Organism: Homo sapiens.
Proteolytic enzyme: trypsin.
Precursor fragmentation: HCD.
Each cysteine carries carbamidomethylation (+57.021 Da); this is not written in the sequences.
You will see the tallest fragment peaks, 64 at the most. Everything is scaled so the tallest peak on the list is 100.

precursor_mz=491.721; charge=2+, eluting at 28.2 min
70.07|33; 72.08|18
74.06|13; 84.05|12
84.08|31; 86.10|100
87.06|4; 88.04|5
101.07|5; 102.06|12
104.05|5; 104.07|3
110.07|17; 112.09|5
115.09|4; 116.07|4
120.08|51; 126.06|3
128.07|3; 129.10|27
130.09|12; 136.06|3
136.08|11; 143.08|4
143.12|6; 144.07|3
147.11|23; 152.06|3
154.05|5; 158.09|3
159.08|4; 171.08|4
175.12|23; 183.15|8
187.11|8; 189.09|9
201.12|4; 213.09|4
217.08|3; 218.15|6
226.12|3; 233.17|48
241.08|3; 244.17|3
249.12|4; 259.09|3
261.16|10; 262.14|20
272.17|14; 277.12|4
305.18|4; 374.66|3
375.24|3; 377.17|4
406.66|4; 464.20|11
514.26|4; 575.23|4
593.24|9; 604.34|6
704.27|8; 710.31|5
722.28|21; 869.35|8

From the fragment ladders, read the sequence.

For precursor m/z 491.721 and charge 2+: neutral mass 981.427 Da.

y ladder from the C-terminus, baseline water + proton = 19.018:
y1 147.11: +128.09 = K
y2 262.14: +115.03 = D
y3 377.17: +115.03 = D
y4 464.20: +87.03 = S
y5 593.24: +129.04 = E
y6 722.28: +129.04 = E
y7 869.35: +147.07 = F
Difference between MH+ and the last y ion: 113.08 = L/I

This spectrum was matched to LFEESDDK, which has a computed mass of 981.429 Da. The ladders do not distinguish L from I.

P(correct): 0.99
Fragment matches:
86.10 imm L/I
120.08 imm F
233.17 a2
84.08 imm K-NH3
129.10 y1-H2O
147.11 y1
722.28 y6
262.14 y2
84.05 imm E-H2O
130.09 y1-NH3
102.06 imm E
464.20 y4
261.16 b2
189.09 int ES-CO
593.24 y5
704.27 y6-H2O
869.35 y7
88.04 imm D
377.17 y3
277.12 int FE
249.12 int FE-CO
575.23 y5-H2O
217.08 int ES
241.08 int EE-H2O
259.09 int EE